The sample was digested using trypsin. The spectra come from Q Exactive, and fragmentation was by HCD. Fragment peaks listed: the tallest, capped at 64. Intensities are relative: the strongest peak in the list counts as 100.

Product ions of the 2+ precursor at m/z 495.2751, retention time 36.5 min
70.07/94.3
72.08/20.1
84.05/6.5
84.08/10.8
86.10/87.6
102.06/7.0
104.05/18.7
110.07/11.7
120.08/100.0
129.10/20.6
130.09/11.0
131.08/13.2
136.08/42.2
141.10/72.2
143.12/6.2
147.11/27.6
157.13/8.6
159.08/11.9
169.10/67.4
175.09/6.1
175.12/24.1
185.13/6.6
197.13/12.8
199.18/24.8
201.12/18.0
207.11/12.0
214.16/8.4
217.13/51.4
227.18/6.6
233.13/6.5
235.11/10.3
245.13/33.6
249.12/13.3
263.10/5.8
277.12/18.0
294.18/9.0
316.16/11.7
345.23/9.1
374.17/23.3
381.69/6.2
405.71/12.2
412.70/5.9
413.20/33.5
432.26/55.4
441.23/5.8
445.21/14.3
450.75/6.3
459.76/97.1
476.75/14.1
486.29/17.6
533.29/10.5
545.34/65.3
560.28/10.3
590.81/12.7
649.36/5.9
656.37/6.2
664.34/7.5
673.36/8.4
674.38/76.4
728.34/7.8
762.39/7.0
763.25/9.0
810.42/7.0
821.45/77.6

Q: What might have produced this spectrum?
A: APFEISVAR
Posterior probability: 99%

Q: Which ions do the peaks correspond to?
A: 175.12 y1, 345.23 y3, 432.26 y4, 545.34 y5, 674.38 y6, 821.45 y7, 459.76 y8^2+, 169.10 b2, 316.16 b3, 445.21 b4, 656.37 y6-H2O, 450.75 y8-H2O^2+, 141.10 a2, 201.12 internal IS, 217.13 internal PF-CO, 245.13 internal PF, 249.12 internal FE-CO, 277.12 internal FE, 374.17 internal PFE, 70.07 imm. P, 72.08 imm. V, 84.05 imm. E-H2O, 86.10 imm. L/I, 102.06 imm. E, 120.08 imm. F

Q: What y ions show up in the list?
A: y1, y3, y4, y5, y6, y7 and y8.

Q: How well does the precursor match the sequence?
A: m/z (calc) = 495.2744; error = +1.5 ppm.